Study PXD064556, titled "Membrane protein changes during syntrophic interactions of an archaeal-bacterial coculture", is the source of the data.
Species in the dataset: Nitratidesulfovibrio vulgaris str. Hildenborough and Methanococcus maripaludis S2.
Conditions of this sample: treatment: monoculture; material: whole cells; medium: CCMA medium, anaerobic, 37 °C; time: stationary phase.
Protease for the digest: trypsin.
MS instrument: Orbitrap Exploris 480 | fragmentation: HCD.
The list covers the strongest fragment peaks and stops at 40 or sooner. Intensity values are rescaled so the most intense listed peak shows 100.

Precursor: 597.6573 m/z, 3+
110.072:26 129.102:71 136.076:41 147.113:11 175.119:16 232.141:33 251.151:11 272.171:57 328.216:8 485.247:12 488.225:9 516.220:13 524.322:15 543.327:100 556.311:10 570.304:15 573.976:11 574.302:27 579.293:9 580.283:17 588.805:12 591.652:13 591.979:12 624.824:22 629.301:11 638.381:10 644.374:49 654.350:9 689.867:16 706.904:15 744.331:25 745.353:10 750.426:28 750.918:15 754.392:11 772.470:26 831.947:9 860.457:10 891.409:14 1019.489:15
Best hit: AGYSHIDFKKTPIGTR
How sure: 99%
Molecular formula: C81H127N23O23; Calculated mass: 1789.9475 Da; Bonds covered: 12 of 15; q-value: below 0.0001; Species: Methanococcus maripaludis; Residues whose order the peaks leave open: P12-T15
Fragment assignments:
* 543.327 = y5
* 272.171 = y5 2+
* 644.374 = y6
* 136.076 = immonium Y
* 750.426 = y13 2+
* 574.302 = b10 2+
* 772.470 = y7
* 110.072 = immonium H
* 744.331 = b7
* 624.824 = b11 2+
* 175.119 = y1
* 1019.489 = b9
* 706.904 = y12 2+
* 524.322 = y9 2+
* 891.409 = b8
* 591.652 = parent-H2O 3+
* 516.220 = b5
* 591.979 = parent-NH3 3+
* 251.151 = int. HI
* 629.301 = b6
* 573.976 = y15 3+
* 638.381 = y11 2+
* 860.457 = y15 2+
* 831.947 = y14 2+
* 488.225 = a5